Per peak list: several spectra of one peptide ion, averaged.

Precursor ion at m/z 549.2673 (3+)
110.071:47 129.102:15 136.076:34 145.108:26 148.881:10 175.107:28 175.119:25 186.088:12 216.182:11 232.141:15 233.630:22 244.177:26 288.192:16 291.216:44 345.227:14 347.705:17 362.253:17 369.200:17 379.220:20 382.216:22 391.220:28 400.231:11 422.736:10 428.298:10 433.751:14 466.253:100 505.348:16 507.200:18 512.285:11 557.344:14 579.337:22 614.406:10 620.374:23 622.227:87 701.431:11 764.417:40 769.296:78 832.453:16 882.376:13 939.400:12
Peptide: [+144.1021]-SC[+57.0215]DDFLGQLPHGR (prob. 0.99)
Formula: C67[13C]3H108N21[15N]O22S; Monoisotopic mass: 1644.7800 Da
Labelled peaks: 110.07 [imm. H], 145.11 [cleaved tag], 175.12 [y1], 186.09 [internal-GQ], 232.14 [b1], 233.63 [y4++], 369.20 [y3], 466.25 [y4], 507.20 [b3], 579.34 [y5], 622.23 [b4], 764.42 [y7], 769.30 [b5], 882.38 [b6], 939.40 [b7]

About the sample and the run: Sample: Plasmodium falciparum. Ion dissociation was performed by HCD.